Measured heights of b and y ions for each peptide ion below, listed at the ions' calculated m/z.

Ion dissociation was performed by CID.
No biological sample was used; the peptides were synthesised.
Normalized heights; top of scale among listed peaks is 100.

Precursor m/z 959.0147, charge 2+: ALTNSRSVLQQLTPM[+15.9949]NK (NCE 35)
286.176	1	b(3)
400.219	1	b(4)
408.191	2	y(3)
415.230	1	b(8)^2+
487.251	5	b(5)
488.250	4	y(8)^2+
505.244	36	y(4)
535.801	1	b(10)^2+
594.326	1	y(10)^2+
606.292	12	y(5)
643.352	4	b(6)
656.373	2	b(12)^2+
706.896	2	b(13)^2+
715.893	2	y(12)^2+
719.376	6	y(6)
730.384	2	b(7)
755.423	1	b(14)^2+
759.409	3	y(13)^2+
816.430	2	y(14)^2+
829.453	14	b(8)
847.434	8	y(7)
866.954	6	y(15)^2+
923.496	6	y(16)^2+
942.537	30	b(9)
975.493	4	y(8)
1070.595	23	b(10)
1088.577	4	y(9)
1187.645	2	y(10)
1198.654	12	b(11)
1274.677	4	y(11)
1311.738	28	b(12)
1412.786	100	b(13)
1517.810	1	y(13)
1631.853	1	y(14)
1656.874	3	b(15)
1770.917	1	b(16)

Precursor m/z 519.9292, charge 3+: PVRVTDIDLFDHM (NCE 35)
150.058	1	y(1)
177.118	1	b(3)^2+
197.128	1	b(2)
226.653	1	b(4)^2+
275.110	2	y(4)^2+
277.176	4	b(5)^2+
287.117	9	y(2)
331.652	15	y(5)^2+
334.690	62	b(6)^2+
353.230	3	b(3)
389.165	6	y(6)^2+
391.232	24	b(7)^2+
402.144	18	y(3)
445.707	5	y(7)^2+
448.745	100	b(8)^2+
452.298	2	b(4)
503.221	6	y(8)^2+
505.287	39	b(9)^2+
549.213	85	y(4)
553.346	4	b(5)
553.745	4	y(9)^2+
578.822	5	b(10)^2+
603.279	1	y(10)^2+
636.335	5	b(11)^2+
662.297	45	y(5)
668.373	35	b(6)
681.330	14	y(11)^2+
704.865	12	b(12)^2+
730.864	7	y(12)^2+
777.324	55	y(6)
781.457	19	b(7)
890.408	5	y(7)
896.484	38	b(8)
1005.435	1	y(8)
1009.568	4	b(9)
1106.482	1	y(9)
1156.636	1	b(10)
1205.551	1	y(10)
1271.663	1	b(11)

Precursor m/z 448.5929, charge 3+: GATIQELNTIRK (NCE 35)
129.066	1	b(2)
147.113	1	y(1)
152.111	1	y(2)^2+
208.653	1	y(3)^2+
230.114	2	b(3)
259.176	1	y(4)^2+
303.214	1	y(2)
316.198	2	y(5)^2+
343.198	2	b(4)
372.740	24	y(6)^2+
416.298	2	y(3)
437.261	31	y(7)^2+
471.256	1	b(5)
501.291	100	y(8)^2+
517.346	3	y(4)
557.833	41	y(9)^2+
599.333	3	b(11)^2+
600.299	3	b(6)
608.356	36	y(10)^2+
631.389	4	y(5)
643.875	1	y(11)^2+
713.383	1	b(7)
744.473	1	y(6)
827.426	1	b(8)
873.515	1	y(7)
928.473	1	b(9)
1001.574	1	y(8)
1114.658	1	y(9)

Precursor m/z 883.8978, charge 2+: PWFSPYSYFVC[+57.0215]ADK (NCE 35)
262.140	1	y(2)
284.139	25	b(2)
333.177	2	y(3)
431.208	20	b(3)
493.208	15	y(4)
495.223	1	y(8)^2+
518.240	23	b(4)
576.755	1	y(9)^2+
592.276	9	y(5)
615.293	3	b(5)
625.282	2	y(10)^2+
668.798	1	y(11)^2+
739.344	17	y(6)
742.332	1	y(12)^2+
778.356	6	b(6)
835.371	9	y(13)^2+
865.388	4	b(7)
902.408	10	y(7)
989.440	11	y(8)
1028.451	4	b(8)
1152.503	7	y(9)
1175.520	4	b(9)
1249.556	100	y(10)
1274.588	9	b(10)
1336.588	58	y(11)
1434.619	2	b(11)
1483.656	55	y(12)
1505.656	2	b(12)
1620.683	5	b(13)
1669.736	1	y(13)

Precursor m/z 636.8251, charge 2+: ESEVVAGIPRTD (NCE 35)
217.082	1	b(2)
235.092	1	y(2)
346.124	3	b(3)
391.194	1	y(3)
445.193	6	b(4)
464.267	1	y(9)^2+
488.246	100	y(4)
519.783	1	b(10)^2+
528.788	2	y(10)^2+
544.261	12	b(5)
570.306	4	b(11)^2+
572.304	1	y(11)^2+
601.330	9	y(5)
615.298	21	b(6)
658.352	41	y(6)
672.320	6	b(7)
729.389	34	y(7)
785.404	43	b(8)
828.457	15	y(8)
882.457	1	b(9)
927.526	2	y(9)
1038.558	2	b(10)
1056.568	1	y(10)
1143.600	1	y(11)

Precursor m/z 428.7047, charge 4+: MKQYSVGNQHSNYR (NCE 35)
175.119	1	y(1)
194.604	1	b(3)^2+
226.110	1	y(5)^3+
226.616	1	y(3)^2+
260.143	1	b(2)
268.796	1	y(6)^3+
270.132	1	y(4)^2+
276.136	1	b(4)^2+
306.811	2	y(7)^3+
319.652	5	b(5)^2+
325.818	5	y(8)^3+
338.182	3	y(2)
338.662	3	y(5)^2+
358.841	9	y(9)^3+
369.186	8	b(6)^2+
388.201	3	b(3)
391.854	3	b(10)^3+
397.697	2	b(7)^2+
402.691	2	y(6)^2+
420.865	2	b(11)^3+
442.206	2	y(11)^3+
452.225	1	y(3)
459.712	8	y(7)^2+
484.892	1	y(12)^3+
488.223	100	y(8)^2+
513.233	1	b(13)^3+
518.748	1	b(9)^2+
527.590	34	y(13)^3+
537.757	31	y(9)^2+
539.257	5	y(4)
551.265	2	b(4)
581.273	10	y(10)^2+
587.277	2	b(10)^2+
638.297	4	b(5)
676.316	1	y(5)
726.834	1	y(12)^2+
737.365	1	b(6)
769.346	1	b(13)^2+
794.387	1	b(7)
804.375	1	y(6)

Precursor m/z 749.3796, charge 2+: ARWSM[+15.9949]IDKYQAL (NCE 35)
228.146	6	b(2)
331.198	9	y(3)
369.195	1	y(6)^2+
381.192	1	b(6)^2+
414.225	6	b(3)
494.261	7	y(4)
499.255	1	y(8)^2+
501.257	12	b(4)
584.284	23	b(9)^2+
622.356	37	y(5)
648.292	73	b(5)
648.314	73	b(10)^2+
683.832	56	b(11)^2+
737.383	14	y(6)
761.376	61	b(6)
850.467	5	y(7)
876.403	100	b(7)
997.502	2	y(8)
1004.498	47	b(8)
1084.534	1	y(9)
1167.562	30	b(9)
1270.614	7	y(10)
1295.620	1	b(10)

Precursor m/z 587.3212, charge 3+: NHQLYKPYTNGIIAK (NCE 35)
166.121	1	y(3)^2+
218.150	4	y(2)
247.130	3	b(4)^2+
251.173	1	y(5)^2+
252.109	24	b(2)
331.234	3	y(3)
380.168	8	b(3)
392.709	1	b(6)^2+
440.250	1	y(8)^2+
441.235	3	b(7)^2+
444.318	1	y(4)
488.777	69	y(9)^2+
493.252	12	b(4)
501.340	4	y(5)
522.767	4	b(8)^2+
552.824	33	y(10)^2+
573.291	6	b(9)^2+
615.382	6	y(6)
630.312	2	b(10)^2+
634.356	13	y(11)^2+
656.315	26	b(5)
658.823	3	b(11)^2+
690.898	41	y(12)^2+
715.365	8	b(12)^2+
716.430	19	y(7)
754.927	100	y(13)^2+
771.907	10	b(13)^2+
784.410	11	b(6)
807.425	9	b(14)^2+
823.457	1	y(14)^2+
879.493	7	y(8)
881.463	1	b(7)
976.546	32	y(9)
1044.526	1	b(8)
1104.641	1	y(10)
1145.574	1	b(9)
1259.617	1	b(10)
1267.704	1	y(11)
1380.789	1	y(12)

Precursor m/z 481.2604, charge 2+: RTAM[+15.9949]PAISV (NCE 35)
205.118	51	y(2)
258.156	1	b(2)
287.144	1	b(5)^2+
318.202	7	y(3)
322.663	8	b(6)^2+
329.193	1	b(3)
379.205	26	b(7)^2+
389.239	1	y(4)
422.721	70	b(8)^2+
476.229	5	b(4)
486.292	1	y(5)
573.281	1	b(5)
633.328	1	y(6)
644.318	13	b(6)
704.365	1	y(7)
757.403	100	b(7)
805.412	1	y(8)
844.435	8	b(8)

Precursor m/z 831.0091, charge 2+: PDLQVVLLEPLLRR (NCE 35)
326.171	2	b(3)
331.220	1	y(2)
444.304	1	y(3)
448.787	1	y(7)^2+
454.230	6	b(4)
505.329	1	y(8)^2+
553.298	6	b(5)
554.864	2	y(9)^2+
557.388	1	y(4)
604.398	2	y(10)^2+
652.366	4	b(6)
654.441	19	y(5)
668.427	2	y(11)^2+
724.969	100	y(12)^2+
765.451	6	b(7)
782.483	3	y(13)^2+
783.484	3	y(6)
878.535	2	b(8)
896.568	4	y(7)
1007.577	4	b(9)
1009.652	4	y(8)
1104.630	1	b(10)
1108.720	4	y(9)
1207.788	1	y(10)
1217.714	1	b(11)
1330.798	1	b(12)
1335.847	1	y(11)
1448.931	1	y(12)
1486.899	5	b(13)
1563.958	1	y(13)

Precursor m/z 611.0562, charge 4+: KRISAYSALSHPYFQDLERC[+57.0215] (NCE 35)
179.048	4	y(1)
243.163	1	b(4)^2+
278.682	3	b(5)^2+
285.203	1	b(2)
289.142	6	y(4)^2+
293.168	2	b(8)^3+
330.863	1	b(9)^3+
335.150	15	y(2)
346.655	19	y(5)^2+
360.214	15	b(6)^2+
398.287	3	b(3)
403.730	11	b(7)^2+
405.560	4	b(11)^3+
410.685	7	y(6)^2+
437.910	5	b(12)^3+
439.248	23	b(8)^2+
455.540	4	y(10)^3+
464.192	63	y(3)
484.219	5	y(7)^2+
484.551	5	y(11)^3+
485.319	9	b(4)
492.265	36	b(13)^3+
495.790	15	b(9)^2+
522.245	5	y(12)^3+
539.306	15	b(10)^2+
541.288	24	b(14)^3+
545.924	4	y(13)^3+
556.357	13	b(5)
574.935	19	y(14)^3+
577.276	53	y(4)
583.974	29	b(15)^3+
614.277	1	y(9)^2+
622.316	32	b(16)^3+
629.289	3	y(15)^3+
652.969	3	y(16)^3+
656.362	3	b(12)^2+
660.011	8	b(17)^3+
681.979	1	y(17)^3+
682.806	8	y(10)^2+
692.303	100	y(5)
719.420	21	b(6)
719.674	21	y(18)^3+
726.322	35	y(11)^2+
737.894	38	b(13)^2+
755.059	29	b(19)^3+
771.708	7	y(19)^3+
782.864	59	y(12)^2+
806.452	9	b(7)
811.428	92	b(14)^2+
818.383	54	y(13)^2+
820.362	28	y(6)
861.899	64	y(14)^2+
875.457	28	b(15)^2+
877.489	6	b(8)
932.971	80	b(16)^2+
943.431	4	y(15)^2+
967.430	18	y(7)
978.949	1	y(16)^2+
989.513	4	b(17)^2+
990.573	5	b(9)
1022.465	1	y(17)^2+
1077.605	1	b(10)
1130.494	2	y(8)
1214.664	1	b(11)
1227.546	8	y(9)
1364.605	1	y(10)
1451.637	1	y(11)